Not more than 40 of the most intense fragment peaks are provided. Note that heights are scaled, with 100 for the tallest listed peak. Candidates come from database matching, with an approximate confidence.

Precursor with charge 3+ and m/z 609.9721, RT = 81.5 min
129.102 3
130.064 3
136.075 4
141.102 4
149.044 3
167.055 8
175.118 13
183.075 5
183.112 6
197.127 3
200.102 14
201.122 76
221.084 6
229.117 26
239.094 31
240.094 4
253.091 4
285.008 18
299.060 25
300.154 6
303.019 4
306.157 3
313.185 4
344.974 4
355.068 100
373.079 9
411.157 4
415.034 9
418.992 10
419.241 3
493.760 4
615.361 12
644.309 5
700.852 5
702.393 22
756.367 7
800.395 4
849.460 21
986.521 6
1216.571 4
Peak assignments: y1 at 175.12; y2 at 306.16; y3 at 419.24; y5 at 615.36; y6 at 702.39; y7 at 849.46; y8 at 986.52; y8^2 at 493.76; y10 at 1216.57; y11^2 at 644.31; y12^2 at 700.85; y14^2 at 800.40; b2 at 229.12; b3 at 300.15; y13-NH3^2 at 756.37; a2 at 201.12; int. PV at 197.13; int. AQ at 200.10; int. DH at 253.09; int. LAQ at 313.19
Potential peptides:
* DLAQLADDHFSPVIMR: 0.99
Calculated mass: 1826.8985 Da; Precursor error: -2.2 ppm; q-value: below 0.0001; From protein: NAD-dependent epimerase/dehydratase (NITMOv2_3409, A0A0K2GFS2); Protein positions: 149-164; Neutral mass: 1826.894 Da; Order taken from the database: D1-L2, P12-V13

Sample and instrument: Material from Nitrospira moscoviensis was analysed. Conditions of this sample: run type: fraction series; strain: M-1; genome: NZ_CP011801.1; material: cells; medium: NOB mineral salts medium with nitrite; setting: membrane bioreactor, steady state; extract: soluble protein fraction, high pH reversed-phase fractionated; fraction: high pH fraction 6. The sample was digested using trypsin. Acquired on Q Exactive.